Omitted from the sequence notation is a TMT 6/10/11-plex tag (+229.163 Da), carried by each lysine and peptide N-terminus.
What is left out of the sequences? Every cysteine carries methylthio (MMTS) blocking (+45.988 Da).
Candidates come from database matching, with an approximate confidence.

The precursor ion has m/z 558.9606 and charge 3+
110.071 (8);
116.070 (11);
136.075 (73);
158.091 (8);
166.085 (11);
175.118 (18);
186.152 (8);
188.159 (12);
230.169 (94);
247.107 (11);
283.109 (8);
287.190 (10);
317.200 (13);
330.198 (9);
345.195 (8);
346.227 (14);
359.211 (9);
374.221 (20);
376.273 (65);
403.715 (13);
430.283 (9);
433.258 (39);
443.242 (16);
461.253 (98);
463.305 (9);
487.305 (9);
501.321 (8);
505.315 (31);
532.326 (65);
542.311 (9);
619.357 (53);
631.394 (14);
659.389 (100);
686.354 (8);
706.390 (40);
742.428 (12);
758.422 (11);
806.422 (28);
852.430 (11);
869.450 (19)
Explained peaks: 376.27: y1; 505.32: y2; 619.36: y3; 706.39: y4; 869.45: y5; 287.19: b1; 374.22: b2; 461.25: b3; 659.39: b5; 806.42: b6; 487.31: y2-H2O; 852.43: y5-NH3; 443.24: b3-H2O; 542.31: b4-H2O; 742.43: b6-CH4SO; 346.23: a2; 433.26: a3; 631.39: a5; 136.08: immonium Y; 230.17: cleaved tag
Peptide: GSSVVM[Oxidation]YSNEK
How sure: high, 99%
Precursor error: -6.0 ppm; Cleavages seen: 9 of 10; Observed mass: 1673.860 Da; Order not shown by the fragments: none

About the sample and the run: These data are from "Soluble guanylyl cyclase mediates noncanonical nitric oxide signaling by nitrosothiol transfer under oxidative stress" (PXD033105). Species listed for the study: Mus musculus and Rattus norvegicus. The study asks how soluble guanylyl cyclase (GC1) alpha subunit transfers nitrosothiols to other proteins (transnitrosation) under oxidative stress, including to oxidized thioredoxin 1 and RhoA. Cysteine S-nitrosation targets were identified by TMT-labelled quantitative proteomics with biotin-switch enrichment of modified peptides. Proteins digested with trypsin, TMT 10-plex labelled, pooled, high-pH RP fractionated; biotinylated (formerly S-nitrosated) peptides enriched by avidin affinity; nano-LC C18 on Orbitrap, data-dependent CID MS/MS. Digestion of the proteins employed trypsin. The peptides were measured on Q Exactive HF.